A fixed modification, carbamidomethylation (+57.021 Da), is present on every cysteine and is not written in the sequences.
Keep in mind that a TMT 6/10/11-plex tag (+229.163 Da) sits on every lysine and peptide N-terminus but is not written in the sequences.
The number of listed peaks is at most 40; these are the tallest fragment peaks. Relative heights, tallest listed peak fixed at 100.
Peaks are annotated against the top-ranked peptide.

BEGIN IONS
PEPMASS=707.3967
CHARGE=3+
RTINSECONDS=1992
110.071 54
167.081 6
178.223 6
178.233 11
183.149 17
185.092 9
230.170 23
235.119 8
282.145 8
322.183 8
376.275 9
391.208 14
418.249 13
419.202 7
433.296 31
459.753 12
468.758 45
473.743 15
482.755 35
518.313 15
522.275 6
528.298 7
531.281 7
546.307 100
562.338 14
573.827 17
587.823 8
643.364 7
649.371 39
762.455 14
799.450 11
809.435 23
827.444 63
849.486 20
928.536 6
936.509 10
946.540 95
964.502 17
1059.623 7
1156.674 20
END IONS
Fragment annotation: 376.275 = y1 | 433.296 = y2 | 562.338 = y3 | 649.371 = y4 | 762.455 = y5 | 849.486 = y6 | 946.540 = y7 | 1059.623 = y8 | 1156.674 = y9 | 418.249 = b2 | 546.307 = b3 | 643.364 = b4 | 827.444 = b6 | 964.502 = b7 | 482.755 = b7++ | 531.281 = b8++ | 587.823 = b9++ | 928.536 = y7-H2O | 528.298 = b3-H2O | 809.435 = b6-H2O | 522.275 = b8-H2O++ | 518.313 = a3 | 799.450 = a6 | 936.509 = a7 | 167.081 = internal PS-H2O | 185.092 = internal PS | 235.119 = internal HP | 282.145 = internal PPS | 419.202 = internal PPSH | 110.071 = imm. H | 230.170 = intact tag
Peptide matches: {"TSQPPSHPLPSLSEGK": "99%"}
Error: +0.2 ppm | From protein: RCG52781, isoform CRA_a (Tex55, A6IR53) | Observed mass: 2119.168 Da | Order not fixed by the main ion series: T1-S2, P5-S6

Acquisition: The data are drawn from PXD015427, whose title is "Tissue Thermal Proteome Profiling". Species sampled: Rattus norvegicus. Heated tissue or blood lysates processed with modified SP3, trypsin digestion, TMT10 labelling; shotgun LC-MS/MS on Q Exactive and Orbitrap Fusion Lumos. The protein sample was treated with trypsin for digestion. Ions fragmented via HCD.